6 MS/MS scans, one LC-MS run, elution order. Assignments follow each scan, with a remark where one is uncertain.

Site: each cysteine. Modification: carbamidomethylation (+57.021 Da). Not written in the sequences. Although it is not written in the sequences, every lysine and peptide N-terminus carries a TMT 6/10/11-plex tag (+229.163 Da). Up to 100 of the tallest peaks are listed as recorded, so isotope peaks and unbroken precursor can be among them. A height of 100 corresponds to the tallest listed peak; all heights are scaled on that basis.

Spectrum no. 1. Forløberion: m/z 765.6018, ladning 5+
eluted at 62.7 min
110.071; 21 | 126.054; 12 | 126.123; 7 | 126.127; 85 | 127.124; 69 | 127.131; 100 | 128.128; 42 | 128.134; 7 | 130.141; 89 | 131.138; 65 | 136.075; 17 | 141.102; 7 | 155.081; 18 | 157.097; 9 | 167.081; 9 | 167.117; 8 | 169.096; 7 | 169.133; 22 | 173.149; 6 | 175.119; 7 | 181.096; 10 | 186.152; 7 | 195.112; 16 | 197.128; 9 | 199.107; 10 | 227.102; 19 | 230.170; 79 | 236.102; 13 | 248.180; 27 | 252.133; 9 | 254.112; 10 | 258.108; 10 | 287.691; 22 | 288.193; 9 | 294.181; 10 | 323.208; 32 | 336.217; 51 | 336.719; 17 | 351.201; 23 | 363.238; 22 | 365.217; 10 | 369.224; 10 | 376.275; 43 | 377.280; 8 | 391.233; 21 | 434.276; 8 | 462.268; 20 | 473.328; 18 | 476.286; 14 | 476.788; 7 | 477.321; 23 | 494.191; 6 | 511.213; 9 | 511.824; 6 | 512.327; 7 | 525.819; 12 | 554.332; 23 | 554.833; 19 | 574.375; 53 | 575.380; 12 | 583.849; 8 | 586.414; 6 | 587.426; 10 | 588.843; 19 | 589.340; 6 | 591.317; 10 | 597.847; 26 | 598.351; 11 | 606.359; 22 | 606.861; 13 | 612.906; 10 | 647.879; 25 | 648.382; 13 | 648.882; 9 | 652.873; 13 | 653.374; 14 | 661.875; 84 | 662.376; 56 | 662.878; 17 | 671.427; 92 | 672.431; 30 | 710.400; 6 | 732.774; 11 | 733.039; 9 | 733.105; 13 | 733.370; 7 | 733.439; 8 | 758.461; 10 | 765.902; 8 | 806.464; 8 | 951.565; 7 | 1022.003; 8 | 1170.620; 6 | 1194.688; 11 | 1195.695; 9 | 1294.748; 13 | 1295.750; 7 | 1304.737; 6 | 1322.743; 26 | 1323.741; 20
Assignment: KYGGSVGSQPPPVAPEPGPVPSS[+79.9663]PSQEPPTK at M+1
Est. probability: 65%
Runners-up: KYGGSVGSQPPPVAPEPGPVPSSPS[+79.9663]QEPPTK at M+1, 15%; KYGGSVGSQPPPVAPEPGPVPS[+79.9663]SPSQEPPTK at M+1, 5%
The site of the modification is ambiguous.
Fragment annotation, assuming the first: 126.123 -> reporter ion, 126.127 -> reporter ion, 127.124 -> reporter ion, 127.131 -> reporter ion, 128.128 -> reporter ion, 128.134 -> reporter ion, 130.141 -> reporter ion, 131.138 -> reporter ion, 136.075 -> imm Y, 141.102 -> internal-AP-CO, 155.081 -> internal-PG, 157.097 -> internal-VG, 167.117 -> internal-PP-CO, 169.096 -> internal-AP, 169.133 -> internal-PV-CO, 181.096 -> internal-PT-H2O, 195.112 -> internal-PP, 197.128 -> internal-PV, 199.107 -> internal-PT, 227.102 -> internal-PE, 230.170 -> intact tag, 252.133 -> internal-PGP, 258.108 -> internal-QE, 287.691 -> y3(2+), 288.193 -> y3(2+) iso1, 294.181 -> internal-PPV, 336.217 -> y4(2+), 336.719 -> y4(2+) iso1, 351.201 -> internal-PGPV, 365.217 -> internal-PPVA, 376.275 -> y1, 377.280 -> y1 iso1, 391.233 -> internal-PPPV, 462.268 -> internal-PPPVA, 476.286 -> b5(2+), 476.788 -> b5(2+) iso1, 477.321 -> y2, 525.819 -> b6(2+), 554.332 -> b7(2+), 554.833 -> b7(2+) iso1, 574.375 -> y3, 575.380 -> y3 iso1, 587.426 -> b1, 588.843 -> b8-H2O(2+), 589.340 -> b8-H2O(2+) iso1, 591.317 -> y9-H3PO4(2+), 597.847 -> b8(2+), 598.351 -> b8(2+) iso1, 652.873 -> b9-H2O(2+), 653.374 -> b9-H2O(2+) iso1, 661.875 -> b9(2+), 662.376 -> b9(2+) iso1, 662.878 -> b9(2+) iso2, 671.427 -> y4, 672.431 -> y4 iso1, 710.400 -> b10(2+), 951.565 -> b5, 1194.688 -> b8, 1195.695 -> b8 iso1, 1294.748 -> a9, 1295.750 -> a9 iso1, 1304.737 -> b9-H2O, 1322.743 -> b9, 1323.741 -> b9 iso1

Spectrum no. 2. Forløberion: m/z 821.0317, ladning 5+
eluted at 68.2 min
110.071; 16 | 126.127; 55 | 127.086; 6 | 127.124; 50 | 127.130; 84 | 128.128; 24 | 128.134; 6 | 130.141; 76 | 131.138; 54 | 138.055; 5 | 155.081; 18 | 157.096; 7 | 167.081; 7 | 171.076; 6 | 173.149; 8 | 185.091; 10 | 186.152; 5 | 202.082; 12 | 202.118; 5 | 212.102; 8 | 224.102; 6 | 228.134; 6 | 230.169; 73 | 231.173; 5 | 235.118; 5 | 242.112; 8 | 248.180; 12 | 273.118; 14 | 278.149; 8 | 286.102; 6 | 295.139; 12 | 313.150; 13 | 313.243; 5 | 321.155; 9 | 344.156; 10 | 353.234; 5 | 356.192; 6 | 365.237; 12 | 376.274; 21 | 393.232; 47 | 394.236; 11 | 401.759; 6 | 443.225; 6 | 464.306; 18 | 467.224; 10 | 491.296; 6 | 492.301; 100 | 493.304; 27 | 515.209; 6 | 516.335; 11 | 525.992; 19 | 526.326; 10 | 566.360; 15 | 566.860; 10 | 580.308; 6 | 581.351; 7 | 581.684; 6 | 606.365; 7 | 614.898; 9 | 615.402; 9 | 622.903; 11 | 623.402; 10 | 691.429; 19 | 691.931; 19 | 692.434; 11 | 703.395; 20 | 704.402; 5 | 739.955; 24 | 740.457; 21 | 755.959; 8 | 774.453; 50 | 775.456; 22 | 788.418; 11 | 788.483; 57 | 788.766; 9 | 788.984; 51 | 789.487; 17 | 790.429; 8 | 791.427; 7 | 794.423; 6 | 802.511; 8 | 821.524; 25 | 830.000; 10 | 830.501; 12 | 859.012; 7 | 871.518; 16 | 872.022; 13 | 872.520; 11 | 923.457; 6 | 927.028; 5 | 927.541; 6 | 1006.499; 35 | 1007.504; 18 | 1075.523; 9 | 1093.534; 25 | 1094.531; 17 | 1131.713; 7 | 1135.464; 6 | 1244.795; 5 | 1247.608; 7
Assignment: YVPNSTDSPGPSQISNAAVQTT[+79.9663]PPHLKPATEK at M+1
Est. probability: 90%
Modifications: phosphorylation on T22
Explained intensity: 85%
Bond coverage: 15 of 31
Fragment annotation: 110.071 -> imm H, 126.127 -> reporter ion, 127.086 -> internal-PG-CO, 127.124 -> reporter ion, 127.130 -> reporter ion, 128.128 -> reporter ion, 128.134 -> reporter ion, 130.141 -> reporter ion, 131.138 -> reporter ion, 155.081 -> internal-PG, 157.096 -> internal-SP-CO, 167.081 -> internal-SP-H2O, 185.091 -> internal-SP, 202.082 -> internal-NS, 212.102 -> internal-PN, 224.102 -> internal-SPG-H2O, 228.134 -> internal-VQ, 230.169 -> intact tag, 231.173 -> intact tag iso1, 235.118 -> internal-PH, 242.112 -> internal-SPG, 273.118 -> internal-SNA, 295.139 -> internal-PSQ-H2O, 313.150 -> internal-PSQ, 344.156 -> internal-SNAA, 356.192 -> internal-NAAV, 365.237 -> a1, 376.274 -> y1, 393.232 -> b1, 394.236 -> b1 iso1, 443.225 -> internal-QISN, 464.306 -> a2, 467.224 -> internal-PGPSQ, 492.301 -> b2, 493.304 -> b2 iso1, 515.209 -> internal-PNSTD, 525.992 -> y10(3+), 526.326 -> y10(3+) iso1, 566.360 -> y6(2+), 566.860 -> y6(2+) iso1, 580.308 -> internal-PGPSQI, 606.365 -> y3, 622.903 -> y7(2+), 623.402 -> y7(2+) iso1, 691.429 -> y8(2+), 691.931 -> y8(2+) iso1, 692.434 -> y8(2+) iso2, 703.395 -> b4, 704.402 -> b4 iso1, 739.955 -> y9(2+), 740.457 -> y9(2+) iso1, 774.453 -> y5, 775.456 -> y5 iso1, 788.483 -> y10(2+), 788.984 -> y10(2+) iso1, 789.487 -> y10(2+) iso2, 790.429 -> b5, 791.427 -> b5 iso1, 802.511 -> internal-PPHLK, 830.000 -> y11-H3PO4(2+), 830.501 -> y11-H3PO4(2+) iso1, 1006.499 -> b7, 1007.504 -> b7 iso1, 1075.523 -> b8-H2O, 1093.534 -> b8, 1094.531 -> b8 iso1, 1131.713 -> y6, 1244.795 -> y7, 1247.608 -> b10

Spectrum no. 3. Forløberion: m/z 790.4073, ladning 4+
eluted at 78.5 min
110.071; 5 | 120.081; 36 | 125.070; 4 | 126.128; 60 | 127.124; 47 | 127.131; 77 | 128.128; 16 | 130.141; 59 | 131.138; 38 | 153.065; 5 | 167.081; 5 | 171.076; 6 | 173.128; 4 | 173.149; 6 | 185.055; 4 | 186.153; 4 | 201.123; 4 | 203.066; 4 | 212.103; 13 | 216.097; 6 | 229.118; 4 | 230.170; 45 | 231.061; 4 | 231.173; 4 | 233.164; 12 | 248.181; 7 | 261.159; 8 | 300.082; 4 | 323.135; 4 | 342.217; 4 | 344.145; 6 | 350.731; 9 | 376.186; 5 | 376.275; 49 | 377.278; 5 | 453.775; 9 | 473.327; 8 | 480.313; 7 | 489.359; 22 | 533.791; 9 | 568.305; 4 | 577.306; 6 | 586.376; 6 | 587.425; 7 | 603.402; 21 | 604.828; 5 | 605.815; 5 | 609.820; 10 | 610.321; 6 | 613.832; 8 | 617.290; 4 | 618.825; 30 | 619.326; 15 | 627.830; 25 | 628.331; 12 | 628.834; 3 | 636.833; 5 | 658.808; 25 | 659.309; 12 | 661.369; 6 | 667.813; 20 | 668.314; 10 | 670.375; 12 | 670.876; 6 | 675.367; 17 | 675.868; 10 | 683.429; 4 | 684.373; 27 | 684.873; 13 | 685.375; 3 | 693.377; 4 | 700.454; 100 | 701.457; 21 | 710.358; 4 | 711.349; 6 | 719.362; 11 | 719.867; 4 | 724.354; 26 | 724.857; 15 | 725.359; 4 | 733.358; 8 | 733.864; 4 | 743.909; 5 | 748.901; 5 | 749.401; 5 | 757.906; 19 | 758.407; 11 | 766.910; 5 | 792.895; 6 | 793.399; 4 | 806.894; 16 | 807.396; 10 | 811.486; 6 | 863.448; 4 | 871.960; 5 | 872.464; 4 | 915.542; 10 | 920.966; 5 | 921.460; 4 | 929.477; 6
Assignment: KYSS[+79.9663]CSTIFLDDSTVSQPNLK at M+1
Est. probability: 75%
Runners-up: KYS[+79.9663]SCSTIFLDDSTVSQPNLK at M+1, 25%
The site of the modification is ambiguous.
Fragment annotation, assuming the first: 120.081 -> imm F, 126.128 -> reporter ion, 127.124 -> reporter ion, 127.131 -> reporter ion, 128.128 -> reporter ion, 130.141 -> reporter ion, 131.138 -> reporter ion, 173.128 -> internal-TV-CO, 185.055 -> internal-DS-H2O, 201.123 -> internal-TV, 203.066 -> internal-DS, 212.103 -> internal-PN, 216.097 -> internal-SQ, 229.118 -> internal-LD, 230.170 -> intact tag, 231.061 -> internal-DD, 231.173 -> intact tag iso1, 233.164 -> internal-IF-CO, 261.159 -> internal-IF, 342.217 -> y4-NH3(2+), 344.145 -> internal-LDD, 350.731 -> y4(2+), 376.186 -> internal-FLD, 376.275 -> y1, 377.278 -> y1 iso1, 453.775 -> b4-H3PO4(2+), 489.359 -> y2, 533.791 -> b5-H3PO4(2+), 577.306 -> b6-H3PO4(2+), 586.376 -> y3-NH3, 587.425 -> b1, 603.402 -> y3, 617.290 -> b6-H2O(2+), 627.830 -> b7-H3PO4(2+), 628.331 -> b7-H3PO4(2+) iso1, 628.834 -> b7-H3PO4(2+) iso2, 667.813 -> b7-H2O(2+), 668.314 -> b7-H2O(2+) iso1, 683.429 -> y4-NH3, 684.373 -> b8-H3PO4(2+), 684.873 -> b8-H3PO4(2+) iso1, 685.375 -> b8-H3PO4(2+) iso2, 700.454 -> y4, 701.457 -> y4 iso1, 724.354 -> b8-H2O(2+), 724.857 -> b8-H2O(2+) iso1, 725.359 -> b8-H2O(2+) iso2, 733.358 -> b8(2+), 733.864 -> b8(2+) iso1, 757.906 -> b9-H3PO4(2+), 758.407 -> b9-H3PO4(2+) iso1, 806.894 -> b9(2+), 807.396 -> b9(2+) iso1, 811.486 -> y5-NH3, 871.960 -> b11-H3PO4(2+), 872.464 -> b11-H3PO4(2+) iso1, 915.542 -> y6, 929.477 -> b12-H3PO4(2+)

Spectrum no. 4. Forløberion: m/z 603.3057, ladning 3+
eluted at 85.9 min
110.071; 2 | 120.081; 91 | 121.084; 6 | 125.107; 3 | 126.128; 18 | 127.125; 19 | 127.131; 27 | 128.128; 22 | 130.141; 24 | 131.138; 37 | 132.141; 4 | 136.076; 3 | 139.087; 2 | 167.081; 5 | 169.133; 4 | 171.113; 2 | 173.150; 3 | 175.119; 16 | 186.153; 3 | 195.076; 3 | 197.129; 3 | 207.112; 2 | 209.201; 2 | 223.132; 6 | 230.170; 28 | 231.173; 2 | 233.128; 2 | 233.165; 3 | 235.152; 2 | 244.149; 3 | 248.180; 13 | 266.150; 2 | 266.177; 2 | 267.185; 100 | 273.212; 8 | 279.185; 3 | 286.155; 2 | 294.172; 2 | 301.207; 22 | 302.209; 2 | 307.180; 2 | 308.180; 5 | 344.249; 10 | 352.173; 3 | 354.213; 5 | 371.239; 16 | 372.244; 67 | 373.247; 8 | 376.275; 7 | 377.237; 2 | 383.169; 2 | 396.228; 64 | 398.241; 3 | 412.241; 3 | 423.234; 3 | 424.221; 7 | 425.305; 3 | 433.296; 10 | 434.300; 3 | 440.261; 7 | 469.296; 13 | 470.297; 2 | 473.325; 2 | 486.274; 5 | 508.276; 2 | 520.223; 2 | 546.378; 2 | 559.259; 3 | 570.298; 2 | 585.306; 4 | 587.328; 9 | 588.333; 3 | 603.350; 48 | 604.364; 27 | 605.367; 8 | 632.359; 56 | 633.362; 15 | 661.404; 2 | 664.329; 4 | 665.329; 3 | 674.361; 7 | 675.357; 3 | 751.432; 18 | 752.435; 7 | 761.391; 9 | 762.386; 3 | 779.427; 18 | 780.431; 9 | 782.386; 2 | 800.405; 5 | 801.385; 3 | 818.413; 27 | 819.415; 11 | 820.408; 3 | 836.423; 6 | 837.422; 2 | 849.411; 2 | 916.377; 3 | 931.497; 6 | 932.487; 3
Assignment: AAPYFLGSSFS[+79.9663]PVR
Est. probability: 99%
Modifications: phosphorylation on S11
Explained intensity: 65%
Bond coverage: 7 of 13
Fragment annotation: 120.081 -> imm F, 121.084 -> imm F iso1, 126.128 -> reporter ion, 127.125 -> reporter ion, 127.131 -> reporter ion, 128.128 -> reporter ion, 130.141 -> reporter ion, 131.138 -> reporter ion, 132.141 -> reporter ion iso1, 136.076 -> imm Y, 169.133 -> internal-PV-CO, 171.113 -> internal-LG, 175.119 -> y1, 197.129 -> internal-PV, 230.170 -> intact tag, 231.173 -> intact tag iso1, 273.212 -> a1, 301.207 -> b1, 302.209 -> b1 iso1, 344.249 -> a2, 354.213 -> y3-NH3, 371.239 -> y3, 372.244 -> b2, 373.247 -> b2 iso1, 424.221 -> internal-YFL, 440.261 -> y4-H3PO4, 469.296 -> b3, 470.297 -> b3 iso1, 520.223 -> y4-H2O, 587.328 -> y5-H3PO4, 588.333 -> y5-H3PO4 iso1, 604.364 -> a4, 605.367 -> a4 iso1, 632.359 -> b4, 633.362 -> b4 iso1, 665.329 -> internal-PYFLGS, 674.361 -> y6-H3PO4, 751.432 -> a5, 752.435 -> a5 iso1, 761.391 -> y7-H3PO4, 779.427 -> b5, 780.431 -> b5 iso1, 818.413 -> y8-H3PO4, 819.415 -> y8-H3PO4 iso1, 931.497 -> y9-H3PO4

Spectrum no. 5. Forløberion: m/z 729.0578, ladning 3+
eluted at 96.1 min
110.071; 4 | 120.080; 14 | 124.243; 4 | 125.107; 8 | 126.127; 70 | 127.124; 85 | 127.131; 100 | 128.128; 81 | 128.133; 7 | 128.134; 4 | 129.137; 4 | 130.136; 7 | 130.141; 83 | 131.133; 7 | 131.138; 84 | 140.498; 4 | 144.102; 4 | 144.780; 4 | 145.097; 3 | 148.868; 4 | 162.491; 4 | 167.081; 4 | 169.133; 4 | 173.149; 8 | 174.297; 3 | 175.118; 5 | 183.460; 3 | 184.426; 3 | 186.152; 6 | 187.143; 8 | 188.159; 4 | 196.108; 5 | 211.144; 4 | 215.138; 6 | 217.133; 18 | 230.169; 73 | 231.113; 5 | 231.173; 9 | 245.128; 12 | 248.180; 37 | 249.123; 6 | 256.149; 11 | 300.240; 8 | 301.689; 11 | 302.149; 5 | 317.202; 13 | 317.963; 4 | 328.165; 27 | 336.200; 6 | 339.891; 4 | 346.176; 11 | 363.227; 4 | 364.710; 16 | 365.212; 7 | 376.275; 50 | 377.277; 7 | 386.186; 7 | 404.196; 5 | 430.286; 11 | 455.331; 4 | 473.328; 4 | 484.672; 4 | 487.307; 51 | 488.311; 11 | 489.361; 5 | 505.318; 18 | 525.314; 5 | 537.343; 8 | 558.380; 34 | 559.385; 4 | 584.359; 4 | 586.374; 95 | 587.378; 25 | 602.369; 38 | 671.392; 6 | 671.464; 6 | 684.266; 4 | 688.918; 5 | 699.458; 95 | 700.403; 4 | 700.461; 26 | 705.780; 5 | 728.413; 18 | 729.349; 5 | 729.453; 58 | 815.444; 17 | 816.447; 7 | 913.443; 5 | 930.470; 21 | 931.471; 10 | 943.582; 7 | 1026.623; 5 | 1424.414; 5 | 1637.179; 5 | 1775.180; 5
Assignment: SLGVLPFTLNSGS[+79.9663]PEK at M+1
Est. probability: 98%
Modifications: phosphorylation on S13
Explained intensity: 79%
Bond coverage: 9 of 15
Fragment annotation: 120.080 -> imm F, 126.127 -> reporter ion, 127.124 -> reporter ion, 127.131 -> reporter ion, 128.128 -> reporter ion, 128.133 -> reporter ion, 128.134 -> reporter ion, 129.137 -> reporter ion, 130.136 -> reporter ion, 130.141 -> reporter ion, 131.133 -> reporter ion, 131.138 -> reporter ion, 187.143 -> internal-TL-CO, 211.144 -> internal-LP, 215.138 -> internal-TL, 217.133 -> internal-PF-CO, 230.169 -> intact tag, 231.113 -> internal-FT-H2O, 231.173 -> intact tag iso1, 245.128 -> internal-PF, 249.123 -> internal-FT, 301.689 -> y3(2+), 317.202 -> b1, 328.165 -> internal-PFT-H2O, 336.200 -> y4-H3PO4(2+), 346.176 -> internal-PFT, 364.710 -> y5-H3PO4(2+), 365.212 -> y5-H3PO4(2+) iso1, 376.275 -> y1, 377.277 -> y1 iso1, 430.286 -> b2, 487.307 -> b3, 488.311 -> b3 iso1, 505.318 -> y2, 558.380 -> a4, 559.385 -> a4 iso1, 584.359 -> y3-H2O, 586.374 -> b4, 587.378 -> b4 iso1, 602.369 -> y3, 671.392 -> y4-H3PO4, 671.464 -> a5, 699.458 -> b5, 700.461 -> b5 iso1, 815.444 -> y6-H3PO4, 816.447 -> y6-H3PO4 iso1, 943.582 -> b7, 1026.623 -> b8-H2O

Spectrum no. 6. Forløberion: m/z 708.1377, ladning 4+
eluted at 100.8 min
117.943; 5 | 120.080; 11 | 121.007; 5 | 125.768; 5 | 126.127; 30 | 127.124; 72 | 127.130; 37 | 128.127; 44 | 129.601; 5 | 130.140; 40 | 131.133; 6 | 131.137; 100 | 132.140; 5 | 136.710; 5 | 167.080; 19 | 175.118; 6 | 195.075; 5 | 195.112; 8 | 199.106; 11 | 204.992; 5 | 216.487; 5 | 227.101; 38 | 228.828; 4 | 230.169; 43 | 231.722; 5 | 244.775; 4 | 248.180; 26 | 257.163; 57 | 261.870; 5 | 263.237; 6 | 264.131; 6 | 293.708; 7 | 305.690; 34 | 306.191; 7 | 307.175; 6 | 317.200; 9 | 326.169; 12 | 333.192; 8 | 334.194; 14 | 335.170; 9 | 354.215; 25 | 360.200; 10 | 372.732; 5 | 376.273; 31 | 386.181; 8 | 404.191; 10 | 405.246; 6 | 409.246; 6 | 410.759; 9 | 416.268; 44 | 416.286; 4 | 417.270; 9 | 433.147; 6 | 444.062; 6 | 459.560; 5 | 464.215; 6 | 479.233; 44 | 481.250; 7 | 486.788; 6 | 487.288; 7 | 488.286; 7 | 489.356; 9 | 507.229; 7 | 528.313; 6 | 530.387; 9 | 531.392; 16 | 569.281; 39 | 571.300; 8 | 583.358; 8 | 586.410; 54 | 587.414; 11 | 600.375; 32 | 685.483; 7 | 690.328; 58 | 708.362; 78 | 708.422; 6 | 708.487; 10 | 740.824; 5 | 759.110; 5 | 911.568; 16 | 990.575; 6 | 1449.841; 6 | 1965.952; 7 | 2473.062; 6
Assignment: SVPPPLT[+79.9663]SVFTMPSPAPEVPLK
Est. probability: 50%
Runners-up: SVPPPLTS[+79.9663]VFTMPSPAPEVPLK, 20%; SVPPPLTSVFTMPS[+79.9663]PAPEVPLK, 10%; something else, 20%
The site of the modification is ambiguous.
Fragment annotation, assuming the first: 120.080 -> imm F, 126.127 -> reporter ion, 127.124 -> reporter ion, 127.130 -> reporter ion, 128.127 -> reporter ion, 130.140 -> reporter ion, 131.133 -> reporter ion, 131.137 -> reporter ion, 132.140 -> reporter ion iso1, 230.169 -> intact tag, 293.708 -> y3(2+), 317.200 -> b1, 326.169 -> internal-PEV, 376.273 -> y1, 405.246 -> internal-PPPL, 416.268 -> b2, 417.270 -> b2 iso1, 489.356 -> y2, 586.410 -> y3, 587.414 -> y3 iso1, 685.483 -> y4, 911.568 -> y6, 990.575 -> b8-H3PO4

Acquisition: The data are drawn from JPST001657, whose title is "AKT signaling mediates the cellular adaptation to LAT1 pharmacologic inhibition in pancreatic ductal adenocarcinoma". The sample under study is from Homo sapiens. Digested with trypsin. Acquisition was done on Q Exactive.